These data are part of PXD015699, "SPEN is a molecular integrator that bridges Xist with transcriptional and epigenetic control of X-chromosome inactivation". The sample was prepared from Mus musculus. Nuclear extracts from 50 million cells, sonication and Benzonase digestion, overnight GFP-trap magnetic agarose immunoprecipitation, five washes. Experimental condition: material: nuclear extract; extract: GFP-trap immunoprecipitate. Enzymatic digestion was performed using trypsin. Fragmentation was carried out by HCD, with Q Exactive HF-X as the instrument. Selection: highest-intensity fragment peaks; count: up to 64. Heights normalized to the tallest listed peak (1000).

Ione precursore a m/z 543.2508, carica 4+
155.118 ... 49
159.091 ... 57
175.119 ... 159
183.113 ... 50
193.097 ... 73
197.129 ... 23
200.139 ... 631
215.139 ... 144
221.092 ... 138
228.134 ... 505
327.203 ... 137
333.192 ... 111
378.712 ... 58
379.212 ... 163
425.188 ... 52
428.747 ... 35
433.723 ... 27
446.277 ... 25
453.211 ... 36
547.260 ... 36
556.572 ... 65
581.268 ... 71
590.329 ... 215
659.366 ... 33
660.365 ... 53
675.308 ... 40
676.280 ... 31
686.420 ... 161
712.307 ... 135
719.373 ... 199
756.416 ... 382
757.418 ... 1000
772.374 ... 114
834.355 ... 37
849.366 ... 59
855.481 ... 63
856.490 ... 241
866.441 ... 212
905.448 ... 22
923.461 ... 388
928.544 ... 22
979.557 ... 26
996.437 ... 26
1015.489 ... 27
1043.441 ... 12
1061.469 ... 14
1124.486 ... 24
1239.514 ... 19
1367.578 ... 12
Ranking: {"IELFHYQDGAFHMQYDR": 0.90}
Formula: C99H136N26O28S
Theoretical neutral mass: 2168.9738 Da
Mass error: +0.1 ppm
Backbone bonds with an ion: 10 of 16
From protein: Protein disulfide-isomerase A5 (Pdia5, Q921X9)
Location: 106-122
Taxon: Mus musculus
Observed mass: 2168.974 Da
Residues whose order the peaks leave open: I1-F4, H5-Y6, G9-A10, Y15-D16
Fragment annotation:
175.119	y1 +R
453.211	y3 +YD
581.268	y4 +Q
712.307	y5 +M
849.366	y6 +H
425.188	y6(2+)
996.437	y7 +F
1124.486	y9 +GA
1239.514	y10 +D
1367.578	y11 +Q
834.355	y13(2+) +HY
556.572	y13(3+)
215.139	a2
Further peaks fit a co-eluting peptide: YGFEGSLWK (2+, m/z 543.77): b2 221.092, y2 333.192, y3 446.277, y5 590.329, y6 719.373, y7 866.441, y8 923.461